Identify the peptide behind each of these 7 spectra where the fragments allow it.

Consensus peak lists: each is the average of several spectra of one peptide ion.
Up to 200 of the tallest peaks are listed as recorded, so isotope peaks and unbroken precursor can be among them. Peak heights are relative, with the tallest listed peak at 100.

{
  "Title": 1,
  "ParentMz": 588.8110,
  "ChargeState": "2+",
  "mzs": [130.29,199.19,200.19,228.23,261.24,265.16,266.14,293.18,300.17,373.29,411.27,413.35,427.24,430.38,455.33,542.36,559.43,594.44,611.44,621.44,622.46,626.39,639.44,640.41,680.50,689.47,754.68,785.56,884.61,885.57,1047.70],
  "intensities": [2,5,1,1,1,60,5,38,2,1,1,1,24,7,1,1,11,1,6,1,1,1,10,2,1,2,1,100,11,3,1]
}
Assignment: EYVPEEAVLK (prob. 0.90)
Fragment ions: 265.16 (a2); 293.18 (b2); 430.38 (y4); 559.43 (y5); 785.56 (y7); 884.61 (y8); 885.57 (y8 iso1)

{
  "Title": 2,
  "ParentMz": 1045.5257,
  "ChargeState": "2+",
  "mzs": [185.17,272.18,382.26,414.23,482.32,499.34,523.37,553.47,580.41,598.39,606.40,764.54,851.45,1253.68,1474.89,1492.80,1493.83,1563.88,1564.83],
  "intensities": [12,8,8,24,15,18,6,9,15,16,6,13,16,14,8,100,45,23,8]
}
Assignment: ADVGALAPAAVTTTSSYFYGK (prob. 0.90)
Fragment ions: 414.23 (b5); 499.34 (a6); 580.41 (b7-H2O); 598.39 (b7); 764.54 (y6); 851.45 (y7); 1253.68 (y11); 1474.89 (y14-H2O); 1492.80 (y14); 1493.83 (y14 iso1); 1563.88 (y15); 1564.83 (y15 iso1)

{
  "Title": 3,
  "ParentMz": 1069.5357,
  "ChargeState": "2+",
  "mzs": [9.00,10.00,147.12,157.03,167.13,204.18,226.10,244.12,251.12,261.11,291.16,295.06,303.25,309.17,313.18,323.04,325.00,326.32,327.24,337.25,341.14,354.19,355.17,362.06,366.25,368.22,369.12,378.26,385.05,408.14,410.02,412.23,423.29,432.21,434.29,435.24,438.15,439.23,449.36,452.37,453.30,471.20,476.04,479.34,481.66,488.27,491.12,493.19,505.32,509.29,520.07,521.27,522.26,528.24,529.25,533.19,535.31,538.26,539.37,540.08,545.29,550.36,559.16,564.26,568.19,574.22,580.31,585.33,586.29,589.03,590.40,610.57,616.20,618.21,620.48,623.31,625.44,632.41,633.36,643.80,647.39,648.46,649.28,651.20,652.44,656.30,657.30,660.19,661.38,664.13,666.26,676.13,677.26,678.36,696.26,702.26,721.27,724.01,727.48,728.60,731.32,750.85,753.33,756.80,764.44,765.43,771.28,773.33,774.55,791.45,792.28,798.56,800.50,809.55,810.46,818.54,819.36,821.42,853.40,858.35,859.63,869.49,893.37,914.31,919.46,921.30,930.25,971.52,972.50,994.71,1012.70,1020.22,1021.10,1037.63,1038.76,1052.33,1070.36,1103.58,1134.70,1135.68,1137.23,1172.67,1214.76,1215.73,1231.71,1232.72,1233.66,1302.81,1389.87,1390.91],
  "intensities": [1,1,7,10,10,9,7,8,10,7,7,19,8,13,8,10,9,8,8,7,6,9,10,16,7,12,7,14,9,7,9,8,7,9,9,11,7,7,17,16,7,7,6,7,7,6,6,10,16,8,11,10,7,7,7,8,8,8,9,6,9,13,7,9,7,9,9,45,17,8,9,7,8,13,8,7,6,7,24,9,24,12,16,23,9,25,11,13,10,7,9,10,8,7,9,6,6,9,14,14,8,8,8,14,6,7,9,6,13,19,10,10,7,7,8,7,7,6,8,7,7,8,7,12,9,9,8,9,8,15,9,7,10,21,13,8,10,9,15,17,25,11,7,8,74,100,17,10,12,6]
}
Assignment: AAS[Phospho]PQTLSAPPPAAAAAPNLGGK (prob. 0.90); else AASPQT[Phospho]LSAPPPAAAAAPNLGGK (prob. 0.10)
Fragment ions (first sequence): 147.12 (y1); 204.18 (y2); 244.12 (y3-NH3); 261.11 (y3); 309.17 (b4-H3PO4); 488.27 (y5); 535.31 (b5); 538.26 (b6-H3PO4); 585.33 (y6); 586.29 (y6 iso1); 618.21 (b6-H2O); 656.30 (y7); 657.30 (y7 iso1); 721.27 (a7); 727.48 (y8); 731.32 (b7-H2O); 798.56 (y9); 809.55 (b9-H3PO4); 819.36 (b8-NH3); 869.49 (y10); 1037.63 (y12); 1038.76 (y12 iso1); 1134.70 (y13); 1214.76 (y14-NH3); 1231.71 (y14); 1302.81 (y15); 1389.87 (y16); 1390.91 (y16 iso1)

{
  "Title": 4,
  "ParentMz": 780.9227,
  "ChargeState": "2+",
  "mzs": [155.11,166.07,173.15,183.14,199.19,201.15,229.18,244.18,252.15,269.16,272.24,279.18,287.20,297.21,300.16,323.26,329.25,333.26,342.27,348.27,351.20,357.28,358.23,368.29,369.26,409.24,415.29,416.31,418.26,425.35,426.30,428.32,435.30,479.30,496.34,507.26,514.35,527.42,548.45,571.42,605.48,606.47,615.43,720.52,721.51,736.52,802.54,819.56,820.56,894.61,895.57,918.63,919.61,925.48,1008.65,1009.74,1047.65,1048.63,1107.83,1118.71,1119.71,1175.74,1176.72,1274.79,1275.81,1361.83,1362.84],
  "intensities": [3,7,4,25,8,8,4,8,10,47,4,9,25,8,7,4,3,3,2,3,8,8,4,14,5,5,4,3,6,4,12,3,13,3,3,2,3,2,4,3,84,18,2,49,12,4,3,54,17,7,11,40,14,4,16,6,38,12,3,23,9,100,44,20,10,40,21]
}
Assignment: AQSVGAEVVN[Deamidated]GLFLR (prob. 0.99)
Fragment ions: 183.14 (b2-NH3); 269.16 (b3-H2O); 287.20 (b3); 368.29 (b4-H2O); 415.29 (a5); 418.26 (y3-NH3); 425.35 (b5-H2O); 426.30 (b5-NH3); 435.30 (y3); 496.34 (b6-H2O); 514.35 (b6); 548.45 (y4); 605.48 (y5); 606.47 (y5 iso1); 615.43 (a7); 720.52 (y6); 721.51 (y6 iso1); 736.52 (y14-H2O^2+); 802.54 (y7-NH3); 819.56 (y7); 820.56 (y7 iso1); 918.63 (y8); 919.61 (y8 iso1); 1047.65 (y9); 1048.63 (y9 iso1); 1118.71 (y10); 1119.71 (y10 iso1); 1175.74 (y11); 1176.72 (y11 iso1); 1274.79 (y12); 1275.81 (y12 iso1); 1361.83 (y13); 1362.84 (y13 iso1)

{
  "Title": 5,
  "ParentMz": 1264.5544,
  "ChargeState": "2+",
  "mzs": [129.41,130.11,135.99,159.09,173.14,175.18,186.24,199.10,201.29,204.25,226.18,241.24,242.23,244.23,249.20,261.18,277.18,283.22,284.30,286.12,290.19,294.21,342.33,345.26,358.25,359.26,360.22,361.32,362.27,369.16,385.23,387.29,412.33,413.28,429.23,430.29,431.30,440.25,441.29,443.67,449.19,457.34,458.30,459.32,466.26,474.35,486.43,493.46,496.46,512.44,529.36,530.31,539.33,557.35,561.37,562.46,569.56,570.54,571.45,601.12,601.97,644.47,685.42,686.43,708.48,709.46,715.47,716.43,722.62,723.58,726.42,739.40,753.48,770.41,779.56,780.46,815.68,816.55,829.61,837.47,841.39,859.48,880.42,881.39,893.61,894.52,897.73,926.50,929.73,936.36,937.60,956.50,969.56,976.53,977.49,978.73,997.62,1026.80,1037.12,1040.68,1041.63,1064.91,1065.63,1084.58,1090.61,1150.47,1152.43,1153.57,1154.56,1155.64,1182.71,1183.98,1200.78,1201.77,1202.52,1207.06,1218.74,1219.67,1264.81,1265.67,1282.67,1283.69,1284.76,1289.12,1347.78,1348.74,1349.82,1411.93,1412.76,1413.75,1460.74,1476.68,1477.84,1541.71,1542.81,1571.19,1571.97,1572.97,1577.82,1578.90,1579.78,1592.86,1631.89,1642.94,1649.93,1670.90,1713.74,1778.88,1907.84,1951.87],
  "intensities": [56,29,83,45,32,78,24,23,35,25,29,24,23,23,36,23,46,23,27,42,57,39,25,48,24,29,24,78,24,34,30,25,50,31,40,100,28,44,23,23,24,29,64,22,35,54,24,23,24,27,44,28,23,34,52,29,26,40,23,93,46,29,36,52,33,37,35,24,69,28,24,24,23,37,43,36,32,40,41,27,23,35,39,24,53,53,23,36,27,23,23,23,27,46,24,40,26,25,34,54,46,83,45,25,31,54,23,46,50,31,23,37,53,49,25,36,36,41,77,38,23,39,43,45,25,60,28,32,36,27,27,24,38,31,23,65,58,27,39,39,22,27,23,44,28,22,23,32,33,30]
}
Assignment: ATDGIVEEATEEELM[Oxidation]N[Deamidated]AM[Oxidation]SLADR (prob. 0.99)
Fragment ions: 173.14 (b2); 175.18 (y1); 290.19 (y2); 345.26 (b4); 361.32 (y3); 362.27 (y3 iso1); 440.25 (b5-H2O); 457.34 (y4-NH3); 458.30 (b5); 459.32 (b5 iso1); 474.35 (y4); 539.33 (b6-H2O); 557.35 (b6); 561.37 (y5); 686.43 (b7); 708.48 (y6); 779.56 (y7); 894.52 (y8); 969.56 (b10-H2O); 1154.56 (y10); 1155.64 (y10 iso1); 1283.69 (y11); 1412.76 (y12); 1413.75 (y12 iso1); 1541.71 (y13); 1542.81 (y13 iso1); 1642.94 (y14); 1713.74 (y15)

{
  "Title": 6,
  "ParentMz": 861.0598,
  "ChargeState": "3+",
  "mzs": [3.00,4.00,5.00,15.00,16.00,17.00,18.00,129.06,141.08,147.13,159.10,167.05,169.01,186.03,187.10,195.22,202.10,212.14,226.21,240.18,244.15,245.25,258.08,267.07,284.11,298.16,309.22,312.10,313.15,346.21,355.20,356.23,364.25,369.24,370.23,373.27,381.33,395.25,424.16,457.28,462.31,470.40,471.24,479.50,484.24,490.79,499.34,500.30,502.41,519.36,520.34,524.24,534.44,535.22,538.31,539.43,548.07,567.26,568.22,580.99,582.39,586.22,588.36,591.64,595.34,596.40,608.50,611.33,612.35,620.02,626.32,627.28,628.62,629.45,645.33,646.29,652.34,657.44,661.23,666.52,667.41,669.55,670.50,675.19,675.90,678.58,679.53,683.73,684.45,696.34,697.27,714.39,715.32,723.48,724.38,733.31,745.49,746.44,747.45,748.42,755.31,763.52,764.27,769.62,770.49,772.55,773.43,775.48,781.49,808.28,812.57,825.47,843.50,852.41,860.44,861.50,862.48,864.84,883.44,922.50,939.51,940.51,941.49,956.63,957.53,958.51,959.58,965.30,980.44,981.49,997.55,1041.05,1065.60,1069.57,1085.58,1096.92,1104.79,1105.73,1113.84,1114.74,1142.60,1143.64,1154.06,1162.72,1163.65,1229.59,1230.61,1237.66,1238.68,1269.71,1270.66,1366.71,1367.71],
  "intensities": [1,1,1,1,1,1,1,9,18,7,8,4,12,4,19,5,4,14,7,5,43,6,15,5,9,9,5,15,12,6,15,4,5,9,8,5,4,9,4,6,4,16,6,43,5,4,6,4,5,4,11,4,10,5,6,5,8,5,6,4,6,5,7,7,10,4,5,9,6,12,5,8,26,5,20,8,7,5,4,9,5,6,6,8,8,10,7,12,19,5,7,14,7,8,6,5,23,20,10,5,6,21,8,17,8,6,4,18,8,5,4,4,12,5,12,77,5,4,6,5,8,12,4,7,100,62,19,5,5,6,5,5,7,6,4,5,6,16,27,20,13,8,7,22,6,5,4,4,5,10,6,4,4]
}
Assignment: ADAPPAEAEKGAEN[Deamidated]SGQPNTGSQEPK (prob. 0.55); else ADAPPAEAEKGAENSGQ[Deamidated]PNTGSQEPK (prob. 0.25); else ADAPPAEAEKGAENSGQPN[Deamidated]TGSQEPK (prob. 0.15)
Fragment ions (first sequence): 129.06 (y1-H2O); 147.13 (y1); 159.10 (a2); 169.01 (b2-H2O); 187.10 (b2); 226.21 (y2-H2O); 244.15 (y2); 258.08 (b3); 355.20 (b4); 373.27 (y3); 479.50 (y9^2+); 484.24 (y4-NH3); 588.36 (y5); 645.33 (y6); 646.29 (y6 iso1); 652.34 (b7); 723.48 (b8); 746.44 (y7); 747.45 (y7 iso1); 775.48 (y23^3+); 843.50 (y8-NH3); 852.41 (b9); 939.51 (y9-H2O); 940.51 (y9-NH3); 941.49 (y9-NH3 iso1); 957.53 (y9); 958.51 (y9 iso1); 980.44 (b10); 997.55 (b21^2+); 1041.05 (b22^2+); 1065.60 (y21^2+); 1085.58 (y10); 1113.84 (y22^2+); 1142.60 (y11); 1143.64 (y11 iso1); 1162.72 (y23^2+); 1229.59 (y12); 1230.61 (y12 iso1); 1237.66 (b13)

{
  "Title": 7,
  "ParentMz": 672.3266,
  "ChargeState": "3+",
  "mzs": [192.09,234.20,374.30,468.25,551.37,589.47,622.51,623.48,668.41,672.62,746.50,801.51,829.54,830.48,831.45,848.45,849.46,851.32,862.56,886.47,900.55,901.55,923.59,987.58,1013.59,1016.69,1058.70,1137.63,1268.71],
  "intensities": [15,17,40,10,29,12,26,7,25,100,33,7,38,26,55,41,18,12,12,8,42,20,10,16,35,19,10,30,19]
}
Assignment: AHSSVAGHMLYDLEEVTR (prob. 0.60); else none of these (prob. 0.40)
Fragment ions: 192.09 (b4^2+); 374.30 (b8^2+); 746.50 (y6); 1137.63 (y9); 1268.71 (y10)

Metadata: The sample under study is from Zea mays. How were the ions fragmented? By HCD. The fragment scans are low resolution (about ±0.5 m/z).